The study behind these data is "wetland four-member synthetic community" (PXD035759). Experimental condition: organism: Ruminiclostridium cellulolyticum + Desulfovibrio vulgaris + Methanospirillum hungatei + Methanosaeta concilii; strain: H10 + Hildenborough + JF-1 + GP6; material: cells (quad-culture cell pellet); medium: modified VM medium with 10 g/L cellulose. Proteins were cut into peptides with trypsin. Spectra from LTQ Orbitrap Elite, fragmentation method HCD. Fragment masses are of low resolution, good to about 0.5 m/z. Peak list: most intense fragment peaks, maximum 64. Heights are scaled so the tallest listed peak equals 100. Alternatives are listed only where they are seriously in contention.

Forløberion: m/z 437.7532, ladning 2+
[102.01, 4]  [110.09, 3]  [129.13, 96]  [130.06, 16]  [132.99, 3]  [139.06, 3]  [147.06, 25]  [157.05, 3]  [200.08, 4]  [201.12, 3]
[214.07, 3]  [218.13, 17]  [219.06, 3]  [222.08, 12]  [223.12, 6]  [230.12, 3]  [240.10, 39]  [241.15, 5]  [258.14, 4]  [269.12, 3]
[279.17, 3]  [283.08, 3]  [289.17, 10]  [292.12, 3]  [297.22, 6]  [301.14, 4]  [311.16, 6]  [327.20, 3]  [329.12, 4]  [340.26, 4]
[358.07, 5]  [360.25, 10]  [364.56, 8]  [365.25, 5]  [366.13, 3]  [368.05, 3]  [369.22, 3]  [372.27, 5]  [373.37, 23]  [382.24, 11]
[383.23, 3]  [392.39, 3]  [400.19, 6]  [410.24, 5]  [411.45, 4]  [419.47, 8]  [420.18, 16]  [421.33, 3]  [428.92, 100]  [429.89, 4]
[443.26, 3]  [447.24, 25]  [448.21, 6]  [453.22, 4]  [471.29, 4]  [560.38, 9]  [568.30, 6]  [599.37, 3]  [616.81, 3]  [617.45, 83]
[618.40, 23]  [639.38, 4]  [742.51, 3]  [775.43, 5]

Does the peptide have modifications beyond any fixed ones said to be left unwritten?
None to report.

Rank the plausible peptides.
- EKGLSAAAK [99%]

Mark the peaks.
  102.01 a1
  129.13 y1-H2O
  147.06 y1
  200.08 y2-H2O
  218.13 y2
  230.12 a2
  240.10 b2-H2O
  258.14 b2
  289.17 y3
  297.22 b3-H2O
  360.25 y4
  373.37 y8(2+)
  410.24 b4-H2O
  428.92 parent-H2O(2+)
  447.24 y5
  448.21 y5+i
  560.38 y6
  568.30 b6-H2O
  599.37 y7-H2O
  617.45 y7
  618.40 y7+i
  639.38 b7-H2O

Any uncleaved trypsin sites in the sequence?
Number missed: 1, directly after K2.

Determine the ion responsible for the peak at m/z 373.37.
m/z: 373.37 | Ion: y8(2+) | Description: the last 8 residues (KGLSAAAK), charge 2+

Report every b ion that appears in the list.
b2.

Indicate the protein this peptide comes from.
Elongation factor Ts (tsf, B8I6D3, Ruminiclostridium cellulolyticum), residues 41 to 49.